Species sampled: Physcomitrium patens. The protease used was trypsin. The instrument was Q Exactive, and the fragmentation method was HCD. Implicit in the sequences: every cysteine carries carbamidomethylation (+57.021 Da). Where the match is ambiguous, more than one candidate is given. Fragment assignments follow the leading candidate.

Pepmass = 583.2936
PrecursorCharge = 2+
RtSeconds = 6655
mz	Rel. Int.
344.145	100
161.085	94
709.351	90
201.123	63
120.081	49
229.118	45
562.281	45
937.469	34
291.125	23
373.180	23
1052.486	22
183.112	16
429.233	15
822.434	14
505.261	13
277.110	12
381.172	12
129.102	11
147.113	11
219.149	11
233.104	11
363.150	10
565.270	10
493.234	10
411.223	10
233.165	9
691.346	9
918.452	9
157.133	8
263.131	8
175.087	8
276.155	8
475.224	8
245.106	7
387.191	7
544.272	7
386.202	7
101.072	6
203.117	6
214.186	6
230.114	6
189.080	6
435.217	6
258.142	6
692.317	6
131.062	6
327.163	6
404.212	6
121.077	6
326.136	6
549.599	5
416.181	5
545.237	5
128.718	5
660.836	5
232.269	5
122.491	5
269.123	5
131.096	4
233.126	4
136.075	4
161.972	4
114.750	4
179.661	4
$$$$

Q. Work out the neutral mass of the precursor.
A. Mass (neutral) 1164.573 Da, computed as (m/z − 1.00728) × 2.

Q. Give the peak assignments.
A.
147.113,y1
276.155,y2
404.212,y3
505.261,y4
562.281,y5
709.351,y6
822.434,y7
937.469,y8
1052.486,y9
229.118,b2
344.145,b3
129.102,y1-H2O
258.142,y2-H2O
386.202,y3-H2O
387.191,y3-NH3
544.272,y5-H2O
691.346,y6-H2O
326.136,b3-H2O
201.123,a2
230.114,internal TQ
101.072,immonium Q
120.081,immonium F

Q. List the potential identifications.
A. LDDIFGTQEK (near certain, 99%)

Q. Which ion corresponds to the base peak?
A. The peak at m/z 344.145 belongs to b3, i.e. the first 3 residues (LDD), charge 1+.

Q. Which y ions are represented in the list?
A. y1, y2, y3, y4, y5, y6, y7, y8 and y9.

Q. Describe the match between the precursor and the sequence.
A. The m/z calculates to 583.2904, so the error is +5.5 ppm.

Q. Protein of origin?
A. Large ribosomal subunit protein uL4 C-terminal domain-containing protein (LOC112275957, A9RI50), residues 263 to 272.